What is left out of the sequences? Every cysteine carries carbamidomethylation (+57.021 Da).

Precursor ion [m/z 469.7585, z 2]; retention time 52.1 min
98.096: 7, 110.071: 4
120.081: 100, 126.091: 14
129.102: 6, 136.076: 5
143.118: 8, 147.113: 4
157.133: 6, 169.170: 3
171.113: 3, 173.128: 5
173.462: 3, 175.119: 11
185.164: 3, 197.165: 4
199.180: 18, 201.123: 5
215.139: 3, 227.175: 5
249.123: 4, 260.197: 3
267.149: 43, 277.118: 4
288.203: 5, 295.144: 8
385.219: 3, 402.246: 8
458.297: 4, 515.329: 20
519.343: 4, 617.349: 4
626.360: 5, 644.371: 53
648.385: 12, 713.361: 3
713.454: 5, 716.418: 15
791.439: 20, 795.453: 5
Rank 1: FFEINLR 99%
PTMs: none
Chemical formula: C45H67N11O11
Mass error: +0.3 ppm
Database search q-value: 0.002
Precursor neutral mass: 937.502 Da
Residues the ladder does not order: none
Ions assigned:
Imm-F: 120.081
y1: 175.119
internal FE-CO: 249.123
a2: 267.149
internal FE: 277.118
y2: 288.203
b2: 295.144
y3-NH3: 385.219
y3: 402.246
y4: 515.329
y5-H2O: 626.360
y5: 644.371
y6: 791.439

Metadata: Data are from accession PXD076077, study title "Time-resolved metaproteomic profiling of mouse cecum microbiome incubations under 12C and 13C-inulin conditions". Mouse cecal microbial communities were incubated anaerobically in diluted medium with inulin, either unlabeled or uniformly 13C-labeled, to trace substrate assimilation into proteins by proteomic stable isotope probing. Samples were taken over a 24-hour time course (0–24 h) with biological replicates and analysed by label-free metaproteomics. Enzyme used for proteolysis: trypsin. Spectra were acquired by HCD fragmentation; the instrument was Orbitrap Fusion.